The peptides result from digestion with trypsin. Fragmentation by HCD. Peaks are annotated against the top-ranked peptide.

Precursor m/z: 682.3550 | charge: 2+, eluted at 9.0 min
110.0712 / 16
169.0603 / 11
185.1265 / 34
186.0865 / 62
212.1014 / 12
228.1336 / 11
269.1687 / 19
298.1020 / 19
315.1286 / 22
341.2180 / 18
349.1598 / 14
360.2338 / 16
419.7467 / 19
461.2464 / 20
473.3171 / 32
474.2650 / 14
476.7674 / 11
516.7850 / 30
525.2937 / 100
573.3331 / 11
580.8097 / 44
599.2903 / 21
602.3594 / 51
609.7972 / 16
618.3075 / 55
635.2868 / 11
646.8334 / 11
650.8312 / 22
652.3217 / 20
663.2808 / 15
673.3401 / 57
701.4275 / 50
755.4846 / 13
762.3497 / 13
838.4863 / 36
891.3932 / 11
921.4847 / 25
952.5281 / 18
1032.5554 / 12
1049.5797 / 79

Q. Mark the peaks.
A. 525.2937 is y9++ | 1049.5797 is y9 | 186.0865 is b2 | 602.3594 is y5 | 701.4275 is y6 | 580.8097 is y10-H2O++ | 838.4863 is y7 | 473.3171 is y4 | 516.7850 is y9-NH3++ | 315.1286 is b3 | 298.1020 is b3-NH3 | 419.7467 is y7++ | 952.5281 is y8 | 110.0712 is Imm-H | 360.2338 is y3 | 663.2808 is b6 | 349.1598 is internal PNH | 762.3497 is b7 | 212.1014 is internal PN | 1032.5554 is y9-NH3 | 891.3932 is b8 | 169.0603 is b2-NH3 | 646.8334 is y11++ | 635.2868 is a6 | 476.7674 is y8++

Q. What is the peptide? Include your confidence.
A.
1. ANEPNHVELGRK (99%)

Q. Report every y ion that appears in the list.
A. y3, y4, y5, y6, y7, y8, y9 and y11.

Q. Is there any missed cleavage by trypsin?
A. It contains 1, located after R11.